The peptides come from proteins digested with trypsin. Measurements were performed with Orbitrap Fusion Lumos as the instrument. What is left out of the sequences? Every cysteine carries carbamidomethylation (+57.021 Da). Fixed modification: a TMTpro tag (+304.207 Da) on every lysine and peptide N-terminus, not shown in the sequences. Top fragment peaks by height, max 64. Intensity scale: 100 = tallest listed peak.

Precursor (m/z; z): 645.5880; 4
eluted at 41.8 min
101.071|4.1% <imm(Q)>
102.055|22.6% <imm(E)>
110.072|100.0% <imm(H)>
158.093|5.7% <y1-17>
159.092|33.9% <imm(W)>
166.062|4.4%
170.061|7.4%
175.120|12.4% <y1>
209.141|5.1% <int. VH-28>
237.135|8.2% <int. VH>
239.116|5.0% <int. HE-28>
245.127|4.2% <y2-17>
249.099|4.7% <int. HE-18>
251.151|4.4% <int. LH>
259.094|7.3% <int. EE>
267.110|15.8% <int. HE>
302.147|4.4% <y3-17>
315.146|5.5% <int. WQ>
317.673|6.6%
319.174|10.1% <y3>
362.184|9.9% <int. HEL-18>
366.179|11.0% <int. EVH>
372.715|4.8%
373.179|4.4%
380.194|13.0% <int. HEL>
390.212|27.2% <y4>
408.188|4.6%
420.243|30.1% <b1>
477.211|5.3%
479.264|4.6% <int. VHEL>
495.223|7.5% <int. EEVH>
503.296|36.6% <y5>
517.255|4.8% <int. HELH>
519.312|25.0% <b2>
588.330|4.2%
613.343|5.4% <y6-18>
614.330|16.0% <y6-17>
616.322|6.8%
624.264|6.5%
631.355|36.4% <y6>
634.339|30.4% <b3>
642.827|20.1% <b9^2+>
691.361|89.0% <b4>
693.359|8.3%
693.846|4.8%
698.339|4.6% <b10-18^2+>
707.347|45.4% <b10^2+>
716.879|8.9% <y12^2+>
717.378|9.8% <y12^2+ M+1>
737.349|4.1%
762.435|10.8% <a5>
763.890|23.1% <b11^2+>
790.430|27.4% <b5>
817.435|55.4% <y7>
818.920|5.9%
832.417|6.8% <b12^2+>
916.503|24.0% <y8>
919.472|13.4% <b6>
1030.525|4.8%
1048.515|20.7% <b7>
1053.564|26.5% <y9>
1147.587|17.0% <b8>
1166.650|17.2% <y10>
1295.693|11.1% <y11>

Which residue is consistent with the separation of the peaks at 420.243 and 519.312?
The two peaks differ by 99.069; this matches valine (V), residue mass 99.068.

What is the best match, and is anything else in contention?
DVDGVEEVHELHVWQLAGSR, probability 0.99